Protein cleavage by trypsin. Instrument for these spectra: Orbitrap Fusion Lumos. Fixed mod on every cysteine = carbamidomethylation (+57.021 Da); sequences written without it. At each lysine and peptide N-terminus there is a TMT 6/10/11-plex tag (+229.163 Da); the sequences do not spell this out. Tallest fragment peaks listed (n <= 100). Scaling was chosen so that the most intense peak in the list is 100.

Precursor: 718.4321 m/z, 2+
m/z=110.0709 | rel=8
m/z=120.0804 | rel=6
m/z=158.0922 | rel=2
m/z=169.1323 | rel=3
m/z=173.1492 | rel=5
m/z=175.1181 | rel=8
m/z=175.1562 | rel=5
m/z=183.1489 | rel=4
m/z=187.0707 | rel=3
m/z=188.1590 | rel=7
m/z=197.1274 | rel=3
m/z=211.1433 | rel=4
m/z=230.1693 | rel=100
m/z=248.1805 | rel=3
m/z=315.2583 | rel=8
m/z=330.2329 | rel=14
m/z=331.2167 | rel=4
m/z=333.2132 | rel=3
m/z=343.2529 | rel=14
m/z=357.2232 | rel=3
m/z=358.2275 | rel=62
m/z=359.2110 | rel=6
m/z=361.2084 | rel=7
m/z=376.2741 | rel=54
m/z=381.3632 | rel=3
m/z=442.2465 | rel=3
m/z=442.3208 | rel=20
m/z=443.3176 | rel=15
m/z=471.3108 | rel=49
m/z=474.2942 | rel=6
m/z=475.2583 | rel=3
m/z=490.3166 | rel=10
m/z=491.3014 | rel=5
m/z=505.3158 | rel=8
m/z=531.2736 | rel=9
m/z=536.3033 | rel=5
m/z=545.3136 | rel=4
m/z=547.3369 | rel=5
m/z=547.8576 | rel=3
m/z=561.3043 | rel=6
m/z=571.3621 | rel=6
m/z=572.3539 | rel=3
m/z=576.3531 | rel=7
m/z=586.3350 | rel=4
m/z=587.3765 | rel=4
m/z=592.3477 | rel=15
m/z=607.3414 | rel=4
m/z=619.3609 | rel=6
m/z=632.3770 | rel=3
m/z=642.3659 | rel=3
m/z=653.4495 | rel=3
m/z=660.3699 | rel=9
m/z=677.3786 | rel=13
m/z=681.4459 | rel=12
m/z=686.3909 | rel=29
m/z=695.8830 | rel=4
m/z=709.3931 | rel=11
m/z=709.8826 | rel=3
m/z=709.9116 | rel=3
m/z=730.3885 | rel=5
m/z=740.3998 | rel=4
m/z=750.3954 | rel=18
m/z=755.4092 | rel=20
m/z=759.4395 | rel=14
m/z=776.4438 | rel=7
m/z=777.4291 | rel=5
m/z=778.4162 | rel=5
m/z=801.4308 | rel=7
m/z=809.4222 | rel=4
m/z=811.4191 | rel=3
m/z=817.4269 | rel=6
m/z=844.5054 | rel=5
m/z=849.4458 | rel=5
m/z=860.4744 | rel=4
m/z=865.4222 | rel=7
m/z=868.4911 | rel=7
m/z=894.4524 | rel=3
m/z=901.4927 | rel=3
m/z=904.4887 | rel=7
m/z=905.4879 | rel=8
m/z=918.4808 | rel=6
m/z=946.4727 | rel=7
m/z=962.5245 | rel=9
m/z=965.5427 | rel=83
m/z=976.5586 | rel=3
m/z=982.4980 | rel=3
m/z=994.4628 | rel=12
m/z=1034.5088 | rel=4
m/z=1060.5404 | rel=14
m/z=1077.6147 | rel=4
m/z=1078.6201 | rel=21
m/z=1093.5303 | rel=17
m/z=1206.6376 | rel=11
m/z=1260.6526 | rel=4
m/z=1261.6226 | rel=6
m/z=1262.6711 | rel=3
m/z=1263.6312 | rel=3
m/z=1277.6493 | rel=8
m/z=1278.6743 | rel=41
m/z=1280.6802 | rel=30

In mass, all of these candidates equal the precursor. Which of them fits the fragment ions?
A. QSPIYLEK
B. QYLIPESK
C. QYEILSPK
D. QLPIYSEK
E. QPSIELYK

D, QLPIYSEK. The b and y ions that match come to 4 for A, 5 for B, 3 for C, 11 for D and 4 for E.

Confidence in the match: 99%
Peaks accounted for:
  230.1693 cleaved tag
  330.2329 a1
  358.2275 b1
  376.2741 y1
  443.3176 a2
  471.3108 b2
  505.3158 y2
  592.3477 y3
  653.4495 a4
  681.4459 b4
  709.9116 prec-17^2
  755.4092 y4
  844.5054 b5
  868.4911 y5
  965.5427 y6
  1078.6201 y7
Likely also present: LVEDMENK (2+), giving b2 442.3208, y2 490.3166, b3 571.3621, y3 619.3609, b4 686.3909, y4 750.3954, b5 817.4269, y5 865.4222, b6 946.4727, y6 994.4628, y7 1093.5303